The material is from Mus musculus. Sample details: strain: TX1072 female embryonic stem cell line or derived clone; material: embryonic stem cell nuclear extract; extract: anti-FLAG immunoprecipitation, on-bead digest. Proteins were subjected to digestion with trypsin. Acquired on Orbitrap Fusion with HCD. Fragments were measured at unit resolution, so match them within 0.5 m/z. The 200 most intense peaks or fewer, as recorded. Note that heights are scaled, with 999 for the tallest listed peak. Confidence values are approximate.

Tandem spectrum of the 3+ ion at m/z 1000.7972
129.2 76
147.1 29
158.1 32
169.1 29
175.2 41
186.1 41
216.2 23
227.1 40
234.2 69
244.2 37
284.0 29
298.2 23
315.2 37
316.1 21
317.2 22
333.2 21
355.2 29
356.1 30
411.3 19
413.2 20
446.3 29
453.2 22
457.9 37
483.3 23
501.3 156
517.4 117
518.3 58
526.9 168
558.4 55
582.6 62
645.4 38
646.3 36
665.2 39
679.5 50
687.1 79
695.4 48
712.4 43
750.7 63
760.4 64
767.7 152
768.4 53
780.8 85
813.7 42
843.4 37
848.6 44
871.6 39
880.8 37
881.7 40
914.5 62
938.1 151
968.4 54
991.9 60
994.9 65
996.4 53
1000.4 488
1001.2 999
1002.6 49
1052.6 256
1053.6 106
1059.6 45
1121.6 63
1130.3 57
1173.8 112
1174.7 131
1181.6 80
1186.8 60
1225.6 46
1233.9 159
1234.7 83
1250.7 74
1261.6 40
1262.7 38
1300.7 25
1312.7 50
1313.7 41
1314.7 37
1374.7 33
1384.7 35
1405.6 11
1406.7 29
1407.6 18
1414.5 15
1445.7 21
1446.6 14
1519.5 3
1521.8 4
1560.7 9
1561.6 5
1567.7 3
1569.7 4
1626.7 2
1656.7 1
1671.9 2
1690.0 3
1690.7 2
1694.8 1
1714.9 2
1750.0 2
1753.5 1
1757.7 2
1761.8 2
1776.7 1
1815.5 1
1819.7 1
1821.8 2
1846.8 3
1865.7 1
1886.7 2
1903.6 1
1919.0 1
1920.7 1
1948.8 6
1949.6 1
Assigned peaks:
mz,ion
147.1,y1+ +K
234.2,y2+ +S
333.2,y3+ +V
501.3,y5+ +PA
1052.6,y10+
526.9,y10++
1181.6,y11+ +E
1312.7,y12+ +M
1626.7,y15+ +ADQ
1406.7,y25++
938.1,y25+++
843.4,b7+
1059.6,b9+ +SE
1174.7,b10+ +D
1261.6,b11+ +S
1374.7,b12+ +L
1445.7,b13+ +A
1560.7,b14+ +D
780.8,b14++
1948.8,b17+ +QME
1250.7,b22++
216.2,y2-H2O+
315.2,y3-H2O+
483.3,y5-H2O+
355.2,b4-H2O+
413.2,b7-H2O++
994.9,parent-H2O+++
1053.6,y10+ iso1
1262.7,b11+ iso1
1313.7,y12+ iso1
1446.6,b13+ iso1
1561.6,b14+ iso1
1949.6,b17+ iso1
First choice: STPSWQRSEDSLADQMEPTCHLPAVSK 99%
Mods: none; Theoretical neutral mass: 2999.3753 Da; Precursor mass error: -1.8 ppm; Intensity explained: 31%; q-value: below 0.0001; Protein match: Signal-induced proliferation-associated 1-like protein 1 (Sipa1l1, Q8C0T5); Protein's organism: Mus musculus; Order not shown by the fragments: S1-T2, P3-R7, S8-E9, P18-L22, P23-A24